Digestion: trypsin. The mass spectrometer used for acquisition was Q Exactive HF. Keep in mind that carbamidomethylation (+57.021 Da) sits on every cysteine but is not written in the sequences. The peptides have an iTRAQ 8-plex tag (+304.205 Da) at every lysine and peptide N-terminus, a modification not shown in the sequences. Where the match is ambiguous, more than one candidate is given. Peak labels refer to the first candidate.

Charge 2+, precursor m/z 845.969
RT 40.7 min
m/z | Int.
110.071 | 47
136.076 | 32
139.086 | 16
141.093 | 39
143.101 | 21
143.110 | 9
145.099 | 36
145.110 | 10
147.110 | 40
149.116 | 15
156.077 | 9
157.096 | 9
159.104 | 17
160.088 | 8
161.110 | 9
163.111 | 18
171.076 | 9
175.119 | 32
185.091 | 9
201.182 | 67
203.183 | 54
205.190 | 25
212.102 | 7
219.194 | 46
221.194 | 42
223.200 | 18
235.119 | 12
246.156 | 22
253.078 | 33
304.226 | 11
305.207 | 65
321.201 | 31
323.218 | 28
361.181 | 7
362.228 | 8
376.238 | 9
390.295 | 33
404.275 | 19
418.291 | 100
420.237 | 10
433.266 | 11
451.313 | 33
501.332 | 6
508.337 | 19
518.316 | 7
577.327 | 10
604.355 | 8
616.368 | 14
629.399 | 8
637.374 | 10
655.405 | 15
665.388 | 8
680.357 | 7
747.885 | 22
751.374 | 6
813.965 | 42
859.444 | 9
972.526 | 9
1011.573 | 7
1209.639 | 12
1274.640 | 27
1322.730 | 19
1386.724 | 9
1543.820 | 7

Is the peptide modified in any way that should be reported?
Yep: oxidation on M2.

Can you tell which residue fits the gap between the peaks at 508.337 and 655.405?
The peaks are 147.068 apart, matching phenylalanine (F) with residue mass 147.068.

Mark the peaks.
mz,ion
451.31,y1
508.34,y2
655.41,y3
1011.57,y6
418.29,b1
680.36,b3
376.24,y4-NH3 2+
1209.64,y8-CH4SO
501.33,b2-CH4SO
859.44,b5-CH4SO
972.53,b6-CH4SO
813.97,precursor-CH4SO 2+

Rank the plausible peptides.
1. IM(+15.99)DENLFGK 0.99

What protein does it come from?
Putative hemocytin (C7M84_019118, A0A3R7P7D5), residues 2754 to 2762.

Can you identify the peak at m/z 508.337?
Peak m/z 508.337 -> y2: the last 2 residues (GK), charge 1+.

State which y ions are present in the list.
y1, y2, y3 and y6.